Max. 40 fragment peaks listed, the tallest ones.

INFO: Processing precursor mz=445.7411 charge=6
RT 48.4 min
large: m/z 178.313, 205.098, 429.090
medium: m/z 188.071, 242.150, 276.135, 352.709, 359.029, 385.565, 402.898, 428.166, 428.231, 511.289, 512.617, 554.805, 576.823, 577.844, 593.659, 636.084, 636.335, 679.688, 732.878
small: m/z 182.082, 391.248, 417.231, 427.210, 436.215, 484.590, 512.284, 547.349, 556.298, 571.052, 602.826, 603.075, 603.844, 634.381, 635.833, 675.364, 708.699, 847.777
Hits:
#1 LQPGSPRKPPMDEKSLEESRKIF, 90%
PTMs: none; Molecular formula: C117H193N33O36S; Calculated mass: 2668.4007 Da; Mass error: +0.8 ppm; Matched intensity: 28%; Taxon: Homo sapiens; Measured neutral mass: 2668.403 Da
Annotation: 242.150 is b2; 391.248 is z3; 402.898 is c11+++; 511.289 is y8++; 547.349 is z4; 554.805 is y9++; 593.659 is c16+++; 603.844 is c11++; 634.381 is z5; 675.364 is z11++; 679.688 is c18+++; 708.699 is c19+++; 732.878 is z12++

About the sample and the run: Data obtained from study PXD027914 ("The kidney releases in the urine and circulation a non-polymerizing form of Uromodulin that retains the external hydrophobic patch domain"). The material is from Homo sapiens. Sample conditions: method: Orbitrap Fusion Lumos, chymotrypsin digest, EThcD. Proteolytic enzyme: chymotrypsin. The data were collected using EThcD fragmentation.